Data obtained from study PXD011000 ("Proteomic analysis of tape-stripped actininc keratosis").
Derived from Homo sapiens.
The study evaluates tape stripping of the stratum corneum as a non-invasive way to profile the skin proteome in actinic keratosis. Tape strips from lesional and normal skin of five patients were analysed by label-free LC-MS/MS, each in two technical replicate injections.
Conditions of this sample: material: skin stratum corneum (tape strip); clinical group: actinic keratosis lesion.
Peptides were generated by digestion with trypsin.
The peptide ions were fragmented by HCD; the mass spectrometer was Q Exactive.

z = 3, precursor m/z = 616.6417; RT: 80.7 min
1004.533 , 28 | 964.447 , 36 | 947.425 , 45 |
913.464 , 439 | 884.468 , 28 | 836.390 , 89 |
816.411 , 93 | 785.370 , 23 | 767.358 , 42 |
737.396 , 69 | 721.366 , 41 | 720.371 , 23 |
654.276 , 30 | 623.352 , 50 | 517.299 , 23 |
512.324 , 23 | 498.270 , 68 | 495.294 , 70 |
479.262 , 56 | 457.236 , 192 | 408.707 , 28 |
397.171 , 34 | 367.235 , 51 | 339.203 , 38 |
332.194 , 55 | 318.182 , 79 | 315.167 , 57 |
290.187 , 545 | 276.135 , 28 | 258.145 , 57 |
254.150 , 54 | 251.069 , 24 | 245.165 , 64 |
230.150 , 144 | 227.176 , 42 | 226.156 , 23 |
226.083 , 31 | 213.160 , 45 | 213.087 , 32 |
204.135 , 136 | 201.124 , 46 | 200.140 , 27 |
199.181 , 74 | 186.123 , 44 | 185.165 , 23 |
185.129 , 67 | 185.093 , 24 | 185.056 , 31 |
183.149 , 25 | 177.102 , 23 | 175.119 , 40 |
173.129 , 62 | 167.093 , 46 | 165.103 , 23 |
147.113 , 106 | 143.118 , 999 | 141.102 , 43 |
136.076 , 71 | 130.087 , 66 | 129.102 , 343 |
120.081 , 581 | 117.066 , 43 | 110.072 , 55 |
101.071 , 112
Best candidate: [+57.0215]-VPLQQNFQDNQFQGK - likely, 70%
Observed mass: 1846.903 Da
Interpreted peaks: 101.071 is imm Q | 120.081 is imm F | 129.102 is a1 | 130.087 is y1-NH3 | 147.113 is y1 | 186.123 is y2-H2O | 204.135 is y2 | 226.156 is a2 | 254.150 is b2 | 315.167 is y3-NH3 | 332.194 is y3 | 339.203 is int(PLQ) | 367.235 is b3 | 479.262 is y4 | 495.294 is b4 | 623.352 is b5 | 720.371 is b6-NH3 | 721.366 is y6 | 737.396 is b6 | 836.390 is y7 | 884.468 is b7 | 947.425 is y8-NH3 | 964.447 is y8